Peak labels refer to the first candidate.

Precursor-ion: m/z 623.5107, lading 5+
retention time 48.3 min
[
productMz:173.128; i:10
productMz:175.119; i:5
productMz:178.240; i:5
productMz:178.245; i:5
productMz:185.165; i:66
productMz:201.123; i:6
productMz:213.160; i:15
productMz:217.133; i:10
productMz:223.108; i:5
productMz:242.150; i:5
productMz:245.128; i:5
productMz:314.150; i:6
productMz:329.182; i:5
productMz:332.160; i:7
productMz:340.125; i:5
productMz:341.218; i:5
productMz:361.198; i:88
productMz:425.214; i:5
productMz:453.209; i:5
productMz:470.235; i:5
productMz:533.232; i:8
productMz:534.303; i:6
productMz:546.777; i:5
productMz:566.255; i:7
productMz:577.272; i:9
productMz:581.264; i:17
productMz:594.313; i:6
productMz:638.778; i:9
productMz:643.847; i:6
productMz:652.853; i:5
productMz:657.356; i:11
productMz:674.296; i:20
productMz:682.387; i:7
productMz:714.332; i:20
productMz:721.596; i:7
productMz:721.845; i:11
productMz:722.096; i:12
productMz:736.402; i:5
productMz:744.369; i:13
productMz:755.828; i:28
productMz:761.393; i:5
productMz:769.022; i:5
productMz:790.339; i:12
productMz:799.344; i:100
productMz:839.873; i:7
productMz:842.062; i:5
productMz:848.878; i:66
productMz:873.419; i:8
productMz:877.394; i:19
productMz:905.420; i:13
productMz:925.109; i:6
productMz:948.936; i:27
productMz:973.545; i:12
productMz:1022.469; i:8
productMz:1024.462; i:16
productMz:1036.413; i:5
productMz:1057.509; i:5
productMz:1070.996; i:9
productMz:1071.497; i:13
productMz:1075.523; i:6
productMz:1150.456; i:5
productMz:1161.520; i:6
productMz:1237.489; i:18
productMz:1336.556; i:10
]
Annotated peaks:
y1 +R: 175.119
y2 +W: 361.198
y4 +TD: 577.272
y5 +H: 714.332
y6 +Y: 877.394
y7 +F: 1024.462
y8 +H: 1161.520
y8^2: 581.264
y9^2 +D: 638.778
y10^2 +A: 674.296
y11^2 +Y: 755.828
y12^2 +S: 799.344
y12^3: 533.232
y13^2 +V: 848.878
y13^3: 566.255
y14^2 +I: 905.420
y15^2 +S: 948.936
y16^2 +F: 1022.469
y17^2 +P: 1070.996
y22^3: 925.109
b2 +VI: 213.160
b3 +Q: 341.218
b6 +NNL: 682.387
b8 +KY: 973.545
b11^2 +PFS: 652.853
y12-H2O^2: 790.339
y13-H2O^2: 839.873
b11-H2O^2: 643.847
a2: 185.165
int SI-CO: 173.128
int SI: 201.123
int PF-CO: 217.133
int IQ: 242.150
int PF: 245.128
int PFS-H2O: 314.150
int PFS: 332.160
int IQNN: 470.235
y17^2 M+1: 1071.497
Possible peptides: {"VIQNNLKYPFSIVSYADHFYHTDWR": "very high, 99%"}
Molecular formula: C147H205N37O39; Bonds covered: 19 of 24; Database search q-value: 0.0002; From protein: Nidogen-2 (NID2, Q14112); Taxon: Homo sapiens; Order not fixed by the main ion series: V1-I2, N4-L6, K7-Y8, T22-D23

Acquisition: Species of origin: Homo sapiens. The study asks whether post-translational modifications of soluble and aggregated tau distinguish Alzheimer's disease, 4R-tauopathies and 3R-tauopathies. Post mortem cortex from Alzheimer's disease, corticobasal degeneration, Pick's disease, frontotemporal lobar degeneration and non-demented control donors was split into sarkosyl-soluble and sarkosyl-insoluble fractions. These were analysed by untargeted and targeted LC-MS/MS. Experimental condition: material: post mortem brain cortex. The digestion used trypsin. Tandem mass spectra were obtained on Orbitrap Fusion Lumos by means of HCD fragmentation.